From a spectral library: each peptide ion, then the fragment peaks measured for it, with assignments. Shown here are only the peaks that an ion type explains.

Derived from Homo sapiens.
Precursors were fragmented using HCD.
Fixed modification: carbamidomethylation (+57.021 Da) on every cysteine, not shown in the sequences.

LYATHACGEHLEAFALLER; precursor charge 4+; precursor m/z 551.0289
110.072 85 imm H
120.082 34 imm F
136.077 86 imm Y
158.093 8 y1-NH3
175.120 68 y1
207.114 32 YA-CO internal
209.105 13 HA internal
215.140 11 LE-CO internal
235.109 18 YA internal
239.115 20 TH internal
243.135 17 LE internal
251.151 10 HL internal
287.136 10 y2-NH3
304.163 29 y2
310.153 13 ATH internal
314.173 9 LEA internal
417.248 70 y3
470.184 9 THAC internal
530.333 55 y4
570.751 8 b10++
599.835 9 y10++
601.370 53 y5
691.815 12 b12++
727.335 11 b13++
748.439 57 y6
819.477 85 y7
930.517 12 y8-H2O
948.522 100 y8
1061.605 44 y9
1198.662 8 y10
Confidence in the match: high, 99%